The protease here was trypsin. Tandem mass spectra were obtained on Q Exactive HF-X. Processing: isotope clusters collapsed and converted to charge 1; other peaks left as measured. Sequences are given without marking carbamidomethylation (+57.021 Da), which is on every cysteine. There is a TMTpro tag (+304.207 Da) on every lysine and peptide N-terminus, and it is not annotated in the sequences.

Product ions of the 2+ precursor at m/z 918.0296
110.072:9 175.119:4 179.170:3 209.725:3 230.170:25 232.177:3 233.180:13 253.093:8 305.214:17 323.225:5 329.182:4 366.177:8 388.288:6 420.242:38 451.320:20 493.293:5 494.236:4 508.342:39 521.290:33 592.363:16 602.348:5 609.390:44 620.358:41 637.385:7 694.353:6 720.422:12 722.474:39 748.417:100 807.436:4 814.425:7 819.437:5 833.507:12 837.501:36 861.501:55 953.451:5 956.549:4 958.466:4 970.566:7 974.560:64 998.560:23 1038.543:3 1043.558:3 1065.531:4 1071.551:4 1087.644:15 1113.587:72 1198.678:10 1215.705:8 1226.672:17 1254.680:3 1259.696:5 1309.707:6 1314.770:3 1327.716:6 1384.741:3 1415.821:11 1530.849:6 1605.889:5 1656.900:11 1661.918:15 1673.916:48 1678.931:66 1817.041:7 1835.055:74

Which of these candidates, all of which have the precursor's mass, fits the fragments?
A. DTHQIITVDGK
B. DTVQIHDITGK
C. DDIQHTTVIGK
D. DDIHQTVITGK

B, that is, DTVQIHDITGK. Tally of matched b and y ions: 8 for A, 20 for B, 6 for C and 10 for D.

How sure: near certain, 99%
Ions assigned: 110.072 -> immonium H, 253.093 -> internal HD, 305.214 -> tag ion, 329.182 -> internal TVQ, 366.177 -> internal IHD, 420.242 -> b1+, 451.320 -> y1+, 493.293 -> a2+, 494.236 -> internal QIHD, 508.342 -> y2+, 521.290 -> b2+, 592.363 -> a3+, 602.348 -> b3-H2O+, 609.390 -> y3+, 620.358 -> b3+, 720.422 -> a4+, 722.474 -> y4+, 748.417 -> b4+, 833.507 -> a5+, 837.501 -> y5+, 861.501 -> b5+, 956.549 -> y6-H2O+, 970.566 -> a6+, 974.560 -> y6+, 998.560 -> b6+, 1087.644 -> y7+, 1113.587 -> b7+, 1198.678 -> y8-NH3+, 1215.705 -> y8+, 1226.672 -> b8+, 1309.707 -> b9-H2O+, 1314.770 -> y9+, 1327.716 -> b9+, 1384.741 -> b10+, 1415.821 -> y10+, 1835.055 -> parent+